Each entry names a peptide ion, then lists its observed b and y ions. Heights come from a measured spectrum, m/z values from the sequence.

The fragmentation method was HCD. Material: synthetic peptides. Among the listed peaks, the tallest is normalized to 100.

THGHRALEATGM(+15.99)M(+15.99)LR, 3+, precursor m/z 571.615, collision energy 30
175.119 5 y1
239.114 91 b2
296.135 9 b3
320.151 3 y5(2+)
330.670 3 b6(2+)
387.212 5 b7(2+)
451.733 21 b8(2+)
487.252 17 b9(2+)
537.776 9 b10(2+)
566.286 9 b11(2+)
639.295 9 y5
639.804 3 b12(2+)
709.356 16 y12(2+)
737.866 100 y13(2+)
740.343 4 y6
811.380 12 y7

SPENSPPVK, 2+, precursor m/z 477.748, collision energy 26
147.113 25 y1
185.092 25 b2
246.181 5 y2
314.135 14 b3
343.234 13 y3
385.706 2 y7(2+)
428.178 9 b4
434.232 100 y8(2+)
440.287 40 y4
515.210 13 b5
527.319 21 y5
612.262 5 b6
641.362 31 y6
709.315 1 b7
770.404 41 y7
808.384 12 b8
867.457 3 y8

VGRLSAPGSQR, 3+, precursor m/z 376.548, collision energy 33
157.097 1 b2
175.119 13 y1
195.608 1 y3(2+)
257.161 1 b5(2+)
272.646 51 y5(2+)
303.178 4 y2
308.164 1 y6(2+)
313.198 9 b3
341.206 1 b7(2+)
390.210 17 y3
426.282 2 b4
447.231 100 y4
486.273 3 y9(2+)
513.314 20 b5
514.783 21 y10(2+)
544.284 56 y5
584.352 39 b6
615.321 2 y6
702.353 1 y7
738.426 1 b8
815.437 1 y8

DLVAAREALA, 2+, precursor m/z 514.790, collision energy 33
203.139 17 y2
229.118 100 b2
274.176 1 y3
313.685 1 b6(2+)
328.187 19 b3
378.206 2 b7(2+)
399.224 3 b4
400.735 2 y8(2+)
403.219 1 y4
413.725 1 b8(2+)
559.320 7 y5
626.362 2 b6
630.357 31 y6
701.394 100 y7
755.405 6 b7
800.462 51 y8
826.442 21 b8
939.526 3 b9

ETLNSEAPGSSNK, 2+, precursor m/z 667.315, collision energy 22
147.113 2 y1
231.098 8 b2
261.156 4 y2
344.182 5 b3
348.188 7 y3
395.190 2 y8(2+)
435.220 3 y4
458.225 9 b4
492.241 4 y5
495.728 5 y10(2+)
545.257 6 b5
552.270 19 y11(2+)
589.294 100 y6
602.794 3 y12(2+)
660.331 39 y7
674.299 6 b6
745.336 15 b7
789.374 18 y8
876.406 28 y9
986.443 2 b10
990.449 23 y10
1073.475 1 b11
1103.533 7 y11

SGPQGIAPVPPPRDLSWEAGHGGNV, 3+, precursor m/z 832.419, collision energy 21
370.172 7 b4
427.194 5 b5
540.278 23 b6
611.315 29 b7
741.907 3 b15(2+)
747.858 2 y14(2+)
796.384 4 y15(2+)
807.436 10 b9
844.911 54 y16(2+)
894.445 3 y17(2+)
942.971 100 y18(2+)
942.984 100 b18(2+)
978.490 79 y19(2+)
978.502 79 b19(2+)
1035.032 13 y20(2+)
1063.542 26 y21(2+)
1075.542 2 b21(2+)
1127.572 3 y22(2+)